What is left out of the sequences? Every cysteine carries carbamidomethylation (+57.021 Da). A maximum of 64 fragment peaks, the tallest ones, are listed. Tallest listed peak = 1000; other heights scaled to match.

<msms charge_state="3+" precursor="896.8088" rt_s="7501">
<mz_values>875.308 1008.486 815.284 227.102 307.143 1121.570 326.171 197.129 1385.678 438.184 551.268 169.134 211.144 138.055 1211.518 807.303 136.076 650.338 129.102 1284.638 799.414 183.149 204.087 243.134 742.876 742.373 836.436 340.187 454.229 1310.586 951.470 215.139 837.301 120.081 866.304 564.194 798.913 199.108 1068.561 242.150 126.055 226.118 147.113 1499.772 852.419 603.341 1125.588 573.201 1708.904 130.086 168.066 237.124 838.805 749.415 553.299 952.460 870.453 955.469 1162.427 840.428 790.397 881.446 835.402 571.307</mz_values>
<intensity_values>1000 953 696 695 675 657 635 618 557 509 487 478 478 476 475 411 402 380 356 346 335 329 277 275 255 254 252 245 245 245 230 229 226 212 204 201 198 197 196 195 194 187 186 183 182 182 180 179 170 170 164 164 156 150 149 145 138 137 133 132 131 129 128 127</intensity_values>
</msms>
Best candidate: VPEINGQNKPLITYLGDSVVLMCK
ID confidence: secure, 99%
Modifications: only the fixed ones
Chemical formula: C119H198N30O36S2
Precursor mass error: +0.7 ppm
Intensity explained: 58%
Backbone bonds with an ion: 17 of 23
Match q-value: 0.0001
Neutral mass: 2687.405 Da
Annotation: 147.11: y1, 307.14: y2, 438.18: y3, 551.27: y4, 650.34: y5, 836.44: y7, 951.47: y8, 1008.49: y9, 1121.57: y10, 1284.64: y11, 1385.68: y12, 1708.90: y15, 1068.56: y19^2+, 1125.59: y20^2+, 197.13: b2, 326.17: b3, 553.30: b5, 852.42: b8, 129.10: y1-H2O, 130.09: y1-NH3, 835.40: b8-NH3, 169.13: a2, 183.15: int(PL-CO), 199.11: int(PE-CO), 211.14: int(PL), 215.14: int(IT), 227.10: int(PE), 243.13: int(EI), 340.19: int(PEI), 454.23: int(PEIN), 136.08: immonium Y

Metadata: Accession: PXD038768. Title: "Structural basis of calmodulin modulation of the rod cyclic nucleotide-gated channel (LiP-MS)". Origin (species): Bos taurus. Sample details: material: rod outer segment membranes. Enzymatic digestion was performed using trypsin. How were the spectra acquired? On Orbitrap Exploris 480, using HCD.